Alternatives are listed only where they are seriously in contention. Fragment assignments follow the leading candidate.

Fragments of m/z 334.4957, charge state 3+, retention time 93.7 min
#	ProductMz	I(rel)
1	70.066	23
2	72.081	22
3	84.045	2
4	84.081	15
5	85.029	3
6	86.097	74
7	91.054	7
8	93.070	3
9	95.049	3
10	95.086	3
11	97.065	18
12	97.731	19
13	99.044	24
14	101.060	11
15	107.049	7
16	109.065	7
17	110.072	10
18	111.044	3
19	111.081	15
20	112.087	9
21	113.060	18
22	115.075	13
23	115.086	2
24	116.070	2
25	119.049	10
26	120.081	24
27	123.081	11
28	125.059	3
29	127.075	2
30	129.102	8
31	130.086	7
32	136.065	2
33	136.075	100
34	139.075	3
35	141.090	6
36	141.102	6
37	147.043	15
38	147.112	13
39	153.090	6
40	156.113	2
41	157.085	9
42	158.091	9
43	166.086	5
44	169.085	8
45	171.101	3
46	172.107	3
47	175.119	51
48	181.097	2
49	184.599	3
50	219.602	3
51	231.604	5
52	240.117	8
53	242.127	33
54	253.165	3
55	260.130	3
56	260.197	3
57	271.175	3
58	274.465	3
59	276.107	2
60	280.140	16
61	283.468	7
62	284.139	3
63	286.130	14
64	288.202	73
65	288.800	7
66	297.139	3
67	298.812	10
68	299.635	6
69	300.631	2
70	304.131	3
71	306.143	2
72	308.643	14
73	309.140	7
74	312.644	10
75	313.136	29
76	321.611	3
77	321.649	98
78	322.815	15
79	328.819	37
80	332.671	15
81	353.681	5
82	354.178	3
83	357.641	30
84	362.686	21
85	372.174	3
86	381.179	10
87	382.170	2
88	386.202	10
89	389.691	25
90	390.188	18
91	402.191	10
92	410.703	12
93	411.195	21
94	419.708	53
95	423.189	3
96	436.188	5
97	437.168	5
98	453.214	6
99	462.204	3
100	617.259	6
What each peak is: imm(L/I) 86.097, imm(R-NH3) 112.087, imm(Y) 136.075, y1-NH3 158.091, y1 175.119, y6^3+ 242.127, y2-NH3 271.175, y7^3+ 280.140, y2 288.202, y5-H2O^2+ 297.139, y5^2+ 306.143, precursor-NH3^3+ 328.819, y6-H2O^2+ 353.681, y6^2+ 362.686, y7-H2O^2+ 410.703, y7-NH3^2+ 411.195, y7^2+ 419.708, int LGLD(ca) 437.168
Sequence: YNLGLDLR plus a calcium ion in place of two protons (+37.947 Da), site not determined (confidence 90%)
Protein: Glutamate dehydrogenase 1, mitochondrial (Glud1, P26443) | Residues: 528-535 | Measured neutral mass: 1000.465 Da

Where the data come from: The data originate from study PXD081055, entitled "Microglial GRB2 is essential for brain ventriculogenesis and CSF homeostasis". Origin (species): Mus musculus. Digested with trypsin. Which instrument and fragmentation? Q Exactive Plus and HCD.